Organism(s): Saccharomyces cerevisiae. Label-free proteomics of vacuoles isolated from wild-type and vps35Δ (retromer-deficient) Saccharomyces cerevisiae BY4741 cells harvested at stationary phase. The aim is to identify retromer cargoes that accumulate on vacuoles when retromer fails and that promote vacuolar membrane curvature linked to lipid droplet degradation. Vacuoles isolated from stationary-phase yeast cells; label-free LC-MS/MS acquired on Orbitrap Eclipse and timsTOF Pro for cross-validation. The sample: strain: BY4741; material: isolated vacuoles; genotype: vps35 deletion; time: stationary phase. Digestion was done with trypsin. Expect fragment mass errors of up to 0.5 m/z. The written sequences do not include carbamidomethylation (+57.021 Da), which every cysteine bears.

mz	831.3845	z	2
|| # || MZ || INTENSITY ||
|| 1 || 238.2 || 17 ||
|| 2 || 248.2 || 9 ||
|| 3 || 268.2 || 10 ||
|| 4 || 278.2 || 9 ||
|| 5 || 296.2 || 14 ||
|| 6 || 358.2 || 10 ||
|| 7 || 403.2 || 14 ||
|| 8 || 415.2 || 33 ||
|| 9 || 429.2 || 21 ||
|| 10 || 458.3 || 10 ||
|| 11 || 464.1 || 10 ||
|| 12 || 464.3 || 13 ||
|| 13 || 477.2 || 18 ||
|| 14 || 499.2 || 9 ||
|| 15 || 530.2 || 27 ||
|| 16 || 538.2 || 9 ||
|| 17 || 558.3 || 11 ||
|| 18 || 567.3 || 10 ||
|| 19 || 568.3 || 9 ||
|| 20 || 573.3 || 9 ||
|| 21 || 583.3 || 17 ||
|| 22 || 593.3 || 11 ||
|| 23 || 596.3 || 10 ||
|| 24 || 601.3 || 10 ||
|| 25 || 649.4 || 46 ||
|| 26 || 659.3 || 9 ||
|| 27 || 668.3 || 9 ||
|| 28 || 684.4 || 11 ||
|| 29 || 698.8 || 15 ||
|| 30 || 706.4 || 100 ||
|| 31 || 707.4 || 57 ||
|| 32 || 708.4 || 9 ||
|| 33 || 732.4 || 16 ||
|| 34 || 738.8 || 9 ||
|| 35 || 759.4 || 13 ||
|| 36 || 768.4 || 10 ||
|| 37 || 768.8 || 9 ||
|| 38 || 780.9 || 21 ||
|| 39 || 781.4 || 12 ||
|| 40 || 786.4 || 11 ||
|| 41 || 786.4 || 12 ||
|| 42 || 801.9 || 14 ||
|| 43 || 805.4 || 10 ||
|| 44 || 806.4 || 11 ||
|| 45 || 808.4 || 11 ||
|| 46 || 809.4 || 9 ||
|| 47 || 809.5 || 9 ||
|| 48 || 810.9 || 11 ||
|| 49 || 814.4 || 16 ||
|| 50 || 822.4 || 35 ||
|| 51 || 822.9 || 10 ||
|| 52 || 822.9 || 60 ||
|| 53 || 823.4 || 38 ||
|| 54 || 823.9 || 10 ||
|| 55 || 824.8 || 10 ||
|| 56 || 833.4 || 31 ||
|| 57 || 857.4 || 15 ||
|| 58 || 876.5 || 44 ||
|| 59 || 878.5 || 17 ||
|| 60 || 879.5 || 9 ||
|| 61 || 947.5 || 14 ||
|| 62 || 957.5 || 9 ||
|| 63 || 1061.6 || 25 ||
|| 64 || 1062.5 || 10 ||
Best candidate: TPTDDANAAVGGQDTTK
P(correct): 99%
Alternatives: none close
Theoretical neutral mass: 1660.7540 Da
Precursor mass error: +0.3 ppm
Bonds covered: 12 of 16
From protein: Mitochondrial import inner membrane translocase subunit TIM23 (TIM23, P32897)
Organism: Saccharomyces cerevisiae
Residues the ladder does not order: T3-D4, G12-Q13, D14-T15, T16-K17
Identified fragments: 248.2 is y2; 415.2 is b4; 464.3 is y4; 530.2 is b5; 573.3 is a6; 583.3 is b6-H2O; 601.3 is b6; 649.4 is y6; 706.4 is y7; 707.4 is y7 13C; 732.4 is y15^2; 768.4 is b8-H2O; 780.9 is y16^2; 786.4 is b8; 805.4 is y8; 822.4 is p-H2O^2; 857.4 is b9; 876.5 is y9; 947.5 is y10; 1061.6 is y11; 1062.5 is y11 13C